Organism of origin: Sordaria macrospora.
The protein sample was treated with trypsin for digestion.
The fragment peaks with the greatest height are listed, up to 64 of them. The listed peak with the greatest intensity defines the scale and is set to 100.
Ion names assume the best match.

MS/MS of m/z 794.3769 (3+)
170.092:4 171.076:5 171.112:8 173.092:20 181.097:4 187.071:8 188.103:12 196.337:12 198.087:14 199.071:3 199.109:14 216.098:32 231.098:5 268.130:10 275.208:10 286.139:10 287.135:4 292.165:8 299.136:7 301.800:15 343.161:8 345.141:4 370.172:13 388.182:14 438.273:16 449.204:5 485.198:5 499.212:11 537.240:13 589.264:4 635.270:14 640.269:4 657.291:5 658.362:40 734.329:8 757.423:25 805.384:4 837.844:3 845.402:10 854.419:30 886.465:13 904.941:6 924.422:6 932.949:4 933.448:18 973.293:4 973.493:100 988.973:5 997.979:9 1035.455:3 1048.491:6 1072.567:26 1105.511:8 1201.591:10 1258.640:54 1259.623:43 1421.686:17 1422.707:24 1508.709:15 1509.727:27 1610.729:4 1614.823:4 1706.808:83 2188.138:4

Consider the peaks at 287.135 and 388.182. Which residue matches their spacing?
The gap is 101.047, which matches threonine (T), residue mass 101.048.

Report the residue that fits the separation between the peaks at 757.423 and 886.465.
Peak-to-peak difference 129.042; matches glutamate (E), residue mass 129.043.

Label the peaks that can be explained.
y2 +KK 275.208
y3 +Y 438.273
y5 +GY 658.362
y6 +V 757.423
y7 +E 886.465
y8 +S 973.493
y9 +V 1072.567
y10 +E 1201.591
y11 +G 1258.640
y12 +Y 1421.686
y13 +S 1508.709
y14^2 +T 805.384
y15 +P 1706.808
y17^2 +GT 932.949
b2 +AT 173.092
b3 +N 287.135
b4 +T 388.182
y15-NH3^2 845.402
y17-NH3^2 924.422
y18-NH3^2 988.973
b4-H2O 370.172
b5-H2O 499.212
b7-H2O 657.291
int. TP-CO 171.112
int. TP-H2O 181.097
int. EG 187.071
int. TN-CO 188.103
int. TN-H2O 198.087
int. TP 199.109
int. TN 216.098
int. TE 231.098
int. PTS-H2O 268.130
int. PTS 286.139
int. YK 292.165
int. NTE 345.141
int. PTSY 449.204
int. PTSYGE 635.270

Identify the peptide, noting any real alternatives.
1. ATNTEGTPTSYGEVSEVGYYKK | firm

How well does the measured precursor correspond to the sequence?
The error is +0.8 ppm relative to the theoretical m/z of 794.3763.

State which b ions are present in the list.
b2, b3 and b4.